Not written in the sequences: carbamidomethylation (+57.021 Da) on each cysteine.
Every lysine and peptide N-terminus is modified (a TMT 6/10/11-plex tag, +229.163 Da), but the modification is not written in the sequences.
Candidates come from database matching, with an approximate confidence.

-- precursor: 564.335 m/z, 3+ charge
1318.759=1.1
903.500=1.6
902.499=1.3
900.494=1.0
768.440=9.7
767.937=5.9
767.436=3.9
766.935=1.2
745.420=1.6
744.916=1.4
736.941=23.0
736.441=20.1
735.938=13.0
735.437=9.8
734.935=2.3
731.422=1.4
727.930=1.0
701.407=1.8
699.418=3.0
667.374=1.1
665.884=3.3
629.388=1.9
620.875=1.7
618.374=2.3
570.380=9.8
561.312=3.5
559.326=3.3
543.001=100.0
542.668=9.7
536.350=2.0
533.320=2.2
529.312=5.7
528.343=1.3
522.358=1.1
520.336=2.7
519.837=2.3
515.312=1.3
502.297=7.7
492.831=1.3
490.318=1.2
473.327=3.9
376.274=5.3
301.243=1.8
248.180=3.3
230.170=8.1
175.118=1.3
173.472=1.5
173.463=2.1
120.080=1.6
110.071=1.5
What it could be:
- GM(ox)WSGKPPK (90%)
Modifications: oxidation on M2 | Chemical formula: C69[13C]12H130N15[15N]3O18S | Matched intensity: 46% | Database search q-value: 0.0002 | Protein: Probable endonuclease LCL3 (CTHT_0013430, G0S1F7) | Position in protein: 449-457 | Protein's organism: Chaetomium thermophilum
Interpreted peaks:
1318.759=1.1 [none]
903.500=1.6 [none]
902.499=1.3 [none]
900.494=1.0 [none]
768.440=9.7 [none]
767.937=5.9 [none]
767.436=3.9 [none]
766.935=1.2 [none]
745.420=1.6 [none]
744.916=1.4 [none]
736.941=23.0 [none]
736.441=20.1 [none]
735.938=13.0 [none]
735.437=9.8 [none]
734.935=2.3 [none]
731.422=1.4 [none]
727.930=1.0 [none]
701.407=1.8 [none]
699.418=3.0 [none]
667.374=1.1 [none]
665.884=3.3 [none]
629.388=1.9 [y7²⁺]
620.875=1.7 [y7-NH3²⁺]
618.374=2.3 [none]
570.380=9.8 [y3]
561.312=3.5 [b6²⁺]
559.326=3.3 [none]
543.001=100.0 [parent-CH4SO³⁺]
542.668=9.7 [none]
536.350=2.0 [y6²⁺]
533.320=2.2 [none]
529.312=5.7 [none]
528.343=1.3 [none]
522.358=1.1 [none]
520.336=2.7 [none]
519.837=2.3 [none]
515.312=1.3 [none]
502.297=7.7 [none]
492.831=1.3 [y5²⁺]
490.318=1.2 [none]
473.327=3.9 [y2]
376.274=5.3 [y1]
301.243=1.8 [none]
248.180=3.3 [none]
230.170=8.1 [tag ion]
175.118=1.3 [none]
173.472=1.5 [none]
173.463=2.1 [none]
120.080=1.6 [none]
110.071=1.5 [none]

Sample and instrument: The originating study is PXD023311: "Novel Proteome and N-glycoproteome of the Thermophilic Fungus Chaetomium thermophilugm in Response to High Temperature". The sample was prepared from Thermochaetoides thermophila. Sample details: strain: CGMCC 3.17990; material: mycelium; medium: CCM medium; time: 3 days growth; temperature: 30, 50 and 55 °C mixed in one TMT set; fraction: 9. Cleaved with trypsin. Fragmentation by HCD; spectra measured on Q Exactive Plus.